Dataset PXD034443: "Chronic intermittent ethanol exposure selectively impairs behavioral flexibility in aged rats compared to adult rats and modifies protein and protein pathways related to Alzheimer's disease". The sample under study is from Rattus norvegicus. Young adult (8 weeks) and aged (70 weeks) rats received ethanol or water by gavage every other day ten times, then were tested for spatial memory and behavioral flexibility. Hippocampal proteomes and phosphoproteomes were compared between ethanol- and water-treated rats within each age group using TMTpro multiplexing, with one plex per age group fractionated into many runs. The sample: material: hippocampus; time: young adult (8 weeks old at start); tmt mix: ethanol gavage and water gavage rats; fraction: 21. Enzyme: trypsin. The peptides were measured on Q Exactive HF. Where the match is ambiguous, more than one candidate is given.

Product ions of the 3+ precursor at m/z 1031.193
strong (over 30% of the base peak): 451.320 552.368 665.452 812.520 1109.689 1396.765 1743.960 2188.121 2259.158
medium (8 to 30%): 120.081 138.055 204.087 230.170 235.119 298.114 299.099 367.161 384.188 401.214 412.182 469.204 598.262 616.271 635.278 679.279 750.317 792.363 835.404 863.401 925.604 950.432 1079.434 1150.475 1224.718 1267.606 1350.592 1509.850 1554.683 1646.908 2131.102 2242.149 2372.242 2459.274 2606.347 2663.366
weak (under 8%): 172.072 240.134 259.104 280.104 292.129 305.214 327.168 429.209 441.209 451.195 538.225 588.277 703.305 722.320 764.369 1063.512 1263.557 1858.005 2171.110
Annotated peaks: 120.081 immonium F | 172.072 b2 | 235.119 PH internal | 259.104 b3 | 292.129 GFS internal | 298.114 b4-H2O | 299.099 b4-NH3 | 305.214 tag ion | 401.214 a5 | 412.182 b5-NH3 | 429.209 b5 | 451.320 y1 | 469.204 b6-NH3 | 552.368 y2 | 616.271 b7-NH3 | 635.278 PHIGDD internal | 665.452 y3 | 703.305 b8-NH3 | 812.520 y4 | 925.604 y5 | 1109.689 y7 | 1224.718 y8 | 1396.765 y10 | 1509.850 y11 | 1646.908 y12 | 1743.960 y13 | 1858.005 y14 | 2131.102 y17 | 2171.110 y18-NH3 | 2188.121 y18 | 2242.149 y19-NH3 | 2259.158 y19 | 2372.242 y20 | 2459.274 y21 | 2606.347 y22 | 2663.366 y23
Top candidate: GNSGLGFSIAGGTDNPHIGDDPSIFITK(+304.21)
How sure: 98%
Backbone bonds with an ion: 21 of 27
From protein: Disks large homolog 4 (Dlg4, P31016)
Protein positions: 71-98